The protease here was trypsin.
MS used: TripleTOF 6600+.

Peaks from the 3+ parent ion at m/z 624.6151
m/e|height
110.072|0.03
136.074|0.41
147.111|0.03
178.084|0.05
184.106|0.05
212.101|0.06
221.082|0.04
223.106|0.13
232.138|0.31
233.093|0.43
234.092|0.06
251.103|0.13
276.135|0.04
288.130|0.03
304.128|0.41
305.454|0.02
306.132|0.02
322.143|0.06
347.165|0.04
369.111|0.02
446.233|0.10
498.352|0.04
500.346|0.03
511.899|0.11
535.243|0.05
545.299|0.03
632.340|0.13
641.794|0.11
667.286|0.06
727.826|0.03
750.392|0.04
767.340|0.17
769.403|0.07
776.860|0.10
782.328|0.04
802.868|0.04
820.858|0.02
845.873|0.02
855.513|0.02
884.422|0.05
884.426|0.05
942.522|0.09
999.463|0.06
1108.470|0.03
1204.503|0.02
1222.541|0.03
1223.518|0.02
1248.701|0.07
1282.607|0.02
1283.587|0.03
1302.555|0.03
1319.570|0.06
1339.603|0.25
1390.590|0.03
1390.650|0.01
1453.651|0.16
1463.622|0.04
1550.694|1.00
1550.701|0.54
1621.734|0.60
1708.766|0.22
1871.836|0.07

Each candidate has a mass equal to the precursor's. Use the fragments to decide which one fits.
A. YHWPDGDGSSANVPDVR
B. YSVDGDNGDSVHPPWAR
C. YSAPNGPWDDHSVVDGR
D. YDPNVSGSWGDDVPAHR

Selected: C, YSAPNGPWDDHSVVDGR. Series b and y, matched ions: 1 for A, 3 for B, 17 for C and 2 for D.

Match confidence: 99%
Marked peaks: {"imm. H": 110.072, "imm. Y": 136.074, "int. PN": 212.101, "a2": 223.106, "y2": 232.138, "b2-18": 233.093, "b2": 251.103, "b3-18": 304.128, "b3": 322.143, "y3": 347.165, "y4": 446.233, "y5": 545.299, "y6": 632.340, "y11^2+": 641.794, "int. PNGPWD": 667.286, "y14-17^2+": 767.340, "y7": 769.403, "y15-17^2+": 802.868, "b15^2+": 820.858, "y16-18^2+": 845.873, "y8": 884.422, "y9": 999.463, "y12": 1339.603, "y13": 1453.651, "y14": 1550.701, "y15": 1621.734, "y16": 1708.766, "p": 1871.836}